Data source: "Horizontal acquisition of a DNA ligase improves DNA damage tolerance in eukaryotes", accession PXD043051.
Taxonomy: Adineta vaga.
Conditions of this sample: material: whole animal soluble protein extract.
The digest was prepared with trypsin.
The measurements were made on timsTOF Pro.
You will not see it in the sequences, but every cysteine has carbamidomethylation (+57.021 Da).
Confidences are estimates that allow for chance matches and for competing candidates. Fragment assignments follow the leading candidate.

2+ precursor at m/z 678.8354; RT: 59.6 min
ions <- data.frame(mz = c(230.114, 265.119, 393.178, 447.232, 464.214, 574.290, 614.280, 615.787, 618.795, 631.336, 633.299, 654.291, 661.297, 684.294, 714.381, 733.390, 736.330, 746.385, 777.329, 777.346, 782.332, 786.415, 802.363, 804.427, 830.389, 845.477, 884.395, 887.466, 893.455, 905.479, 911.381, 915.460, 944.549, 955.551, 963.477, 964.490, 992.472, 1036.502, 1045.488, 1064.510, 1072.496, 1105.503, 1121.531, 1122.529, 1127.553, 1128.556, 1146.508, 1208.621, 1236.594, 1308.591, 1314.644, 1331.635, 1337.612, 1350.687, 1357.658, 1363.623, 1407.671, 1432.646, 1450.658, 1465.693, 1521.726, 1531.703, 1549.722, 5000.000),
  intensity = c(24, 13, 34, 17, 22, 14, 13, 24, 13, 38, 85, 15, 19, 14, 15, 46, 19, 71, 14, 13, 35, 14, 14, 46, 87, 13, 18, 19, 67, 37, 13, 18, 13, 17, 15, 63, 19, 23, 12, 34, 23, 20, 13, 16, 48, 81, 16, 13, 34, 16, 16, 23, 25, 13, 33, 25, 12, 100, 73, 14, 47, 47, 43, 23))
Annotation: 633.299 is y5+; 746.385 is y6+; 893.455 is y7+; 964.490 is y8+; 1127.553 is y9+; 393.178 is b3+; 230.114 is b2+; 464.214 is b4+; 447.232 is y3+
Putative peptide: TQYAFLGEWNK
Assignment confidence: secure, 99%
Runners-up: none found
Modifications: none
Formula: C64H89N15O18
Precursor error: +3.9 ppm
Intensity explained: 23%
Cleavages seen: 6 of 10